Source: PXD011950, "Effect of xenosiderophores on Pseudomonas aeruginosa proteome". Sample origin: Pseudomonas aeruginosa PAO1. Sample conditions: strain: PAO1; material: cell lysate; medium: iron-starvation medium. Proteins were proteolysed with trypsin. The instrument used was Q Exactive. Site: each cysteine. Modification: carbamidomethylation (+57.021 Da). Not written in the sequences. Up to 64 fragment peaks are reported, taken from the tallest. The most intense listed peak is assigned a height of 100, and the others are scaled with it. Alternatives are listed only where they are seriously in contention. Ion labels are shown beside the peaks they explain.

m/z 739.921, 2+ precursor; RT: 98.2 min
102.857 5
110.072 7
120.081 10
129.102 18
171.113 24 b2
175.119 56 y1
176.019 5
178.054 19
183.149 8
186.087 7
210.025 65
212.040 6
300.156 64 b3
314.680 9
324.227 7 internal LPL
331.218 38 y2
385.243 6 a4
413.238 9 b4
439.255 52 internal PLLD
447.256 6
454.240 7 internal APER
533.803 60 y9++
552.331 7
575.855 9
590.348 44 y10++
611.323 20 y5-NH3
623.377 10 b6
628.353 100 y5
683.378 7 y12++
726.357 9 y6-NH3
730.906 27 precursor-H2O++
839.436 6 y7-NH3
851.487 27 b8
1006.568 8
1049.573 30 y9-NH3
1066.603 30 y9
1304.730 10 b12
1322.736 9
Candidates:
  LGELPLLDAPERR (prob. 0.99)
Modified residues: none; Formula: C65H111N19O20; Calculated mass: 1477.8253 Da; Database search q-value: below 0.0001; From protein: Pyoverdine synthetase D (pvdD, Q9I182); Neutral mass: 1477.827 Da